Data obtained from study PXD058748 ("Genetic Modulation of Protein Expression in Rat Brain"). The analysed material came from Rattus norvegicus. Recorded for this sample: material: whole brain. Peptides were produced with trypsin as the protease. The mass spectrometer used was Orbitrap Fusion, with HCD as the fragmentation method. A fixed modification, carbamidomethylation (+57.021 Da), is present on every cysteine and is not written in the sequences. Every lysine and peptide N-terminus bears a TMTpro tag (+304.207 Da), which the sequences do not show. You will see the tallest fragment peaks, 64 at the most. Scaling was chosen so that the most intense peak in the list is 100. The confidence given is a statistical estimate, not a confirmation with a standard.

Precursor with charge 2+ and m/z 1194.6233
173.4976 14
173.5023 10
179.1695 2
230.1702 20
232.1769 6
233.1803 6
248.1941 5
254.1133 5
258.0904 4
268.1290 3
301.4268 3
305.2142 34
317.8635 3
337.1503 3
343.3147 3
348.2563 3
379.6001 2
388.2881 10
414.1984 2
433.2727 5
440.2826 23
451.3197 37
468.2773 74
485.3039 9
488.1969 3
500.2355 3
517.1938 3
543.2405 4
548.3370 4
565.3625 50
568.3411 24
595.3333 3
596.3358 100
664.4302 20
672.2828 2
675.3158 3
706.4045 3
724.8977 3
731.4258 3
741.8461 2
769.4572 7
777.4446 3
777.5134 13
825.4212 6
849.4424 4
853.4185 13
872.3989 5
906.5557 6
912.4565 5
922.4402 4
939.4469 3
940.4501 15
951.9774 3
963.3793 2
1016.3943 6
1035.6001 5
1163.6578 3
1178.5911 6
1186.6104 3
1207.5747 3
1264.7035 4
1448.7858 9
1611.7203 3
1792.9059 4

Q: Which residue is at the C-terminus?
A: K, that is, lysine.

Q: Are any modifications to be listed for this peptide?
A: None.

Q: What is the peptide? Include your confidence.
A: YQPCSPSTQEELVNK - high, 99%

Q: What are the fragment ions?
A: 451.3197 [y1]; 565.3625 [y2]; 664.4302 [y3]; 777.5134 [y4]; 906.5557 [y5]; 1035.6001 [y6]; 1163.6578 [y7]; 1264.7035 [y8]; 1448.7858 [y10]; 724.8977 [y10^2]; 1792.9059 [y13]; 468.2773 [b1]; 596.3358 [b2]; 853.4185 [b4]; 940.4501 [b5]; 1611.7203 [b11]; 548.3370 [y2-NH3]; 951.9774 [y14-H2O^2]; 922.4402 [b5-H2O]; 1207.5747 [b8-H2O]; 440.2826 [a1]; 568.3411 [a2]; 825.4212 [a4]; 912.4565 [a5]; 258.0904 [internal-PC]; 414.1984 [internal-PSTQ]; 488.1969 [internal-TQEE]; 500.2355 [internal-QEEL]; 543.2405 [internal-PSTQE]; 672.2828 [internal-PSTQEE]; 305.2142 [tag ion]

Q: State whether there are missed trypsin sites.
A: No site was missed.

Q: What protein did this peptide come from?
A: Elongation factor G, mitochondrial (Gfm1, Q07803), residues 720 to 734.

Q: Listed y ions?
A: y1, y2, y3, y4, y5, y6, y7, y8, y10 and y13.